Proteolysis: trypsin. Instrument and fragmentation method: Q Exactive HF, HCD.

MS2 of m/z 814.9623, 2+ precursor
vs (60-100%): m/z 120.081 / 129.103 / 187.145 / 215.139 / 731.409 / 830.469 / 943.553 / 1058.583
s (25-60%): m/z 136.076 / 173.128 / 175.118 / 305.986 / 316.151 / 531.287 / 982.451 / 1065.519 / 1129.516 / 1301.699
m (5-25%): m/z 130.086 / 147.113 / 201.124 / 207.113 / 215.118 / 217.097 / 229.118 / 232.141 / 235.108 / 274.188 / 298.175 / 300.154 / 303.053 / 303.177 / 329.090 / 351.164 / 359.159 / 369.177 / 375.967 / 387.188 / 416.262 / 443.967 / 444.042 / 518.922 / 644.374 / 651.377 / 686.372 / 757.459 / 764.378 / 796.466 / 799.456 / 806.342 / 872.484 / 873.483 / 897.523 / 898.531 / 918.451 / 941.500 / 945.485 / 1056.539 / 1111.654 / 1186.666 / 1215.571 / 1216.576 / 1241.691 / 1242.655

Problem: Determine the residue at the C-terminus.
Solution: R = arginine.

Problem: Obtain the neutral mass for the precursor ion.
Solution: The expression (m/z − 1.00728) × 2 evaluates to 1627.910 Da.

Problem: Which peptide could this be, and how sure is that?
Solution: TLLDKDLVSIQEVR
How sure: confident

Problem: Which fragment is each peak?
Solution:
y9: 1058.583
a2: 187.145
b2: 215.139
y6: 731.409
y8: 943.553
y7: 830.469
y4: 531.287
SI-28 internal: 173.128
y11: 1301.699
y1: 175.118
y10: 1186.666
b8: 898.531
y5: 644.374
SI internal: 201.124
b6: 686.372
y2: 274.188
b7: 799.456
LD internal: 229.118

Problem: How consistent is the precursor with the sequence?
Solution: Compared with the calculated m/z (814.9645), the error amounts to -2.7 ppm.

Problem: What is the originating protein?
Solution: Ethanolamine acetaldehyde oxydoreductase (eutE, Q187M7), residues 2 to 15.